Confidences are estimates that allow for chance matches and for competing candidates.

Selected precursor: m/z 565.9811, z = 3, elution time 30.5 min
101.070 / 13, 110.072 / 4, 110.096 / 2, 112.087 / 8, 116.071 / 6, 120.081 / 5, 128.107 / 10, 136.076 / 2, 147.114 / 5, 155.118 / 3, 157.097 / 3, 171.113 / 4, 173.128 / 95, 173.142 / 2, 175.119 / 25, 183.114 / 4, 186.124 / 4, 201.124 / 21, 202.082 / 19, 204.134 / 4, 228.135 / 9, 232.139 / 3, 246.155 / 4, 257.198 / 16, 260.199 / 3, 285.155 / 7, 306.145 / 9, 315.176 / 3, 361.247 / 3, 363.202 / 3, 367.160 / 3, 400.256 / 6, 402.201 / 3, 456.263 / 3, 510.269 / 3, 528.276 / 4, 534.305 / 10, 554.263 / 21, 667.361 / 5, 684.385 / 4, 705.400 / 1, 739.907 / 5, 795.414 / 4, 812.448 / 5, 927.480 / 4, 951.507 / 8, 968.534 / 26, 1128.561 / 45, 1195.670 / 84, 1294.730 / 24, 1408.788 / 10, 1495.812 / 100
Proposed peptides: {"TVSNVGAVGVQAGAPGRR": "secure, 99%"}
Formula: C70H122N26O23
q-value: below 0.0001
Fragment ions: 1495.812 y16; 173.128 a2; 1195.670 y13; 968.534 y10; 175.119 y1; 1294.730 y14; 201.124 b2; 202.082 int(SN); 101.070 imm Q; 534.305 y11++; 1408.788 y15; 228.135 int(VQ); 112.087 imm R-NH3; 951.507 y10-NH3; 285.155 int(GVQ); 812.448 y8; 667.361 y7-NH3; 739.907 y16-NH3++; 684.385 y7; 795.414 y8-NH3; 171.113 int(AV); 183.114 b2-H2O; 157.097 int(VG); 456.263 y9++; 402.201 b4

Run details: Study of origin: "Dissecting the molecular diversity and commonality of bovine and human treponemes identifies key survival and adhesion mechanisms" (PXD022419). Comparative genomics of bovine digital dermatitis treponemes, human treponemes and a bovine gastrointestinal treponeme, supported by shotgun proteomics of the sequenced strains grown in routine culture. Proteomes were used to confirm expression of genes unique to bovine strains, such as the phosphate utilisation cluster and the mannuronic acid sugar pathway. Experimental condition: material: cell pellet. Enzyme used for proteolysis: trypsin. Data acquired on Q Exactive.